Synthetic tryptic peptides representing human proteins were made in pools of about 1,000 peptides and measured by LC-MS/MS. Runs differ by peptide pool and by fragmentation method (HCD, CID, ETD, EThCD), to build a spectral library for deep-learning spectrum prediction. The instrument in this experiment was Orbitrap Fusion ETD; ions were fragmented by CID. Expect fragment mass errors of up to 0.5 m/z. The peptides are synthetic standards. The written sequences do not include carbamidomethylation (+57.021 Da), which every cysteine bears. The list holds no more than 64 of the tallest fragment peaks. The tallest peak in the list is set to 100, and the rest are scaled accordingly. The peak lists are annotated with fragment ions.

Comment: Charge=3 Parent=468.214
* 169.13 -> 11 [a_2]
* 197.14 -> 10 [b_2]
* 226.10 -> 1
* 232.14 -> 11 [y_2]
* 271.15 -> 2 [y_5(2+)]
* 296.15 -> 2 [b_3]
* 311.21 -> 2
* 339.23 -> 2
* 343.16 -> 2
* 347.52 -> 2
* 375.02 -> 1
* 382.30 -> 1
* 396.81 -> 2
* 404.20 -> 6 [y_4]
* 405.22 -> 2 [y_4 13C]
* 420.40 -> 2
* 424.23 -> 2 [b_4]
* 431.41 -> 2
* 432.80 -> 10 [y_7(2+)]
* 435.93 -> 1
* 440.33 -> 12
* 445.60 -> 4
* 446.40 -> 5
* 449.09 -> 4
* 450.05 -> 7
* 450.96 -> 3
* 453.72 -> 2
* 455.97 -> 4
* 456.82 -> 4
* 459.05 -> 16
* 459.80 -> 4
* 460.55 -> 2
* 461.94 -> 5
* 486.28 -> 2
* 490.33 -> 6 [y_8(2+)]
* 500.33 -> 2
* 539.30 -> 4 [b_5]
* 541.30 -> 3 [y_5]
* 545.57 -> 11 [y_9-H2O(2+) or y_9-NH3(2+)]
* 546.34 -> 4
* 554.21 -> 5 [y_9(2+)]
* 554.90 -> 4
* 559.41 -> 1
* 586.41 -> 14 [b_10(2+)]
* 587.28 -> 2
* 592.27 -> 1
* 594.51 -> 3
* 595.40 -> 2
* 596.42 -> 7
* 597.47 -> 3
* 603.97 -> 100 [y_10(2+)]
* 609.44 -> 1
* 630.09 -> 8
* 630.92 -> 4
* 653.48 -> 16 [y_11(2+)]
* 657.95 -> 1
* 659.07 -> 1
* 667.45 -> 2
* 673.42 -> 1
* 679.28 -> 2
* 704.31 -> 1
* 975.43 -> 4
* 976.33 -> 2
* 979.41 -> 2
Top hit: PVVQDCYHGDGR
Chance of being right: 99%
Modifications: only the fixed ones
Elemental formula: C58H87N19O20S
Calculated monoisotopic mass: 1401.6095 Da
Specificity: one end was not made by the enzyme
Residues the ladder does not order: C6-Y7, G9-D10, G11-R12